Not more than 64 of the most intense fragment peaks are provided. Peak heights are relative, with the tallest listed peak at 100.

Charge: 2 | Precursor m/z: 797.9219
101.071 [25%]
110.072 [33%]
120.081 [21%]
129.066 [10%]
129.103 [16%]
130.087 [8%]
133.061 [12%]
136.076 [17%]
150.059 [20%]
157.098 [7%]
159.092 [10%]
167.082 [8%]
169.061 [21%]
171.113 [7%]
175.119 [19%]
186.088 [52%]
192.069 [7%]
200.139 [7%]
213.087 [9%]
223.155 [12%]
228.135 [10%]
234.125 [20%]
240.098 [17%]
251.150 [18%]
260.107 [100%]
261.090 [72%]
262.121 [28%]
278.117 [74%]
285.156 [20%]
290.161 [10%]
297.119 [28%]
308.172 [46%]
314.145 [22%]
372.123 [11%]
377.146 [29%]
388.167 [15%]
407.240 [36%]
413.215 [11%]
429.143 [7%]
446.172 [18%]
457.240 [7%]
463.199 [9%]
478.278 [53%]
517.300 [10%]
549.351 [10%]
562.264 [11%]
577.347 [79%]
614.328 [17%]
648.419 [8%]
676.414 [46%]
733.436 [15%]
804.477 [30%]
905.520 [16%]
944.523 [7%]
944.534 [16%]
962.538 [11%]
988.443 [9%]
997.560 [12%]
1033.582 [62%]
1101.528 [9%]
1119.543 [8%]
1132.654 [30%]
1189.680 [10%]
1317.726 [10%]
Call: GLHVAVVGATGAVGQQM
Probability: 99%
PTMs: none
Intensity explained: 75%
Backbone bonds with an ion: 15 of 16
Taxon: Bacillus subtilis
Measured neutral mass: 1593.829 Da
Stretches of unproven order: G1-L2
Peak annotations: 101.071 = Q immonium; 110.072 = H immonium; 129.066 = internal-GA; 129.103 = internal-VG-CO; 150.059 = y1; 157.098 = internal-VG; 171.113 = b2; 186.088 = internal-GQ; 223.155 = internal-LH-CO; 228.135 = internal-VGA; 251.150 = internal-LH; 260.107 = y2-H2O; 261.090 = y2-NH3; 278.117 = y2; 285.156 = internal-VGQ; 290.161 = b3-H2O; 308.172 = b3; 314.145 = internal-GQQ; 388.167 = y3-H2O; 407.240 = b4; 413.215 = internal-VGQQ; 446.172 = y4-NH3; 463.199 = y4; 478.278 = b5; 517.300 = b12 2+; 549.351 = a6; 562.264 = y5; 577.347 = b6; 648.419 = a7; 676.414 = b7; 733.436 = b8; 804.477 = b9; 905.520 = b10; 944.534 = b11-H2O; 962.538 = b11; 1033.582 = b12; 1132.654 = b13; 1189.680 = b14; 1317.726 = b15

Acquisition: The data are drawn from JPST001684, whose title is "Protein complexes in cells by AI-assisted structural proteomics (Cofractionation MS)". The sample analysed here came from Bacillus subtilis subsp. subtilis str. 168. Sample details: strain: 168. The proteins were cleaved with trypsin. Tandem mass spectra were obtained on Q Exactive.